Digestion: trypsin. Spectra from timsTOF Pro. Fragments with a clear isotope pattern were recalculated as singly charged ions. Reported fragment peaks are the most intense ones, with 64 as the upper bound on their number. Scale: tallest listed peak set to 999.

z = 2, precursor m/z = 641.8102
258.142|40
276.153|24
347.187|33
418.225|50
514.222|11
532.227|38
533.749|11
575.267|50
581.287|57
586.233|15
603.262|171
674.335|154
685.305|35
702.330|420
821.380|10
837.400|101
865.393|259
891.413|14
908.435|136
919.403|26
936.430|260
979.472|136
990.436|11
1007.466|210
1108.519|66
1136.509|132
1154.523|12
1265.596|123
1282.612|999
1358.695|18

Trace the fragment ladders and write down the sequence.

Taking the precursor at m/z 641.8102 with its charge of 2+, we get a neutral mass of 1281.606 Da.

y ladder (C-terminus first), start = water + proton (19.018):
y2 276.153: +257.135 = perhaps A + W, or E + K, or R + T (order unknown)
y3 347.187: +71.034 = A
y4 418.225: +71.038 = A
y5 581.287: +163.062 = Y
From the last y ion up to MH+: 701.33 = residues left unassigned

Start at 1.007 (a proton) and follow the b series from the N-terminus:
b ion 532.227: +531.220 = residues left unassigned
b ion 603.262: +71.035 = A
b ion 702.330: +99.068 = V
b ion 865.393: +163.063 = Y
b ion 936.430: +71.037 = A
b ion 1007.466: +71.036 = A
b ion 1136.509: +129.043 = E
Last b ion to whole peptide (MH+, less water): 128.09 = K

That gives <gap 531.220>AVYAAEK; these steps do not settle the rest.

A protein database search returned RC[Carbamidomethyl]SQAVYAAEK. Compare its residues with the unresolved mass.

Gap 531.220 -> RC[Carbamidomethyl]SQ (531.222)
Whole peptide: calculated 1281.614 Da, measured 1281.606.

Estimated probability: 99%
Annotation:
258.142  y2-H2O
276.153  y2
347.187  y3
418.225  y4
532.227  b4
575.267  a5
581.287  y5
586.233  b5-NH3
603.262  b5
674.335  a6
685.305  b6-NH3
702.330  b6
837.400  a7
865.393  b7
908.435  a8
919.403  b8-NH3
936.430  b8
979.472  a9
990.436  b9-NH3
1007.466  b9
1108.519  a10
1136.509  b10
1282.612  precursor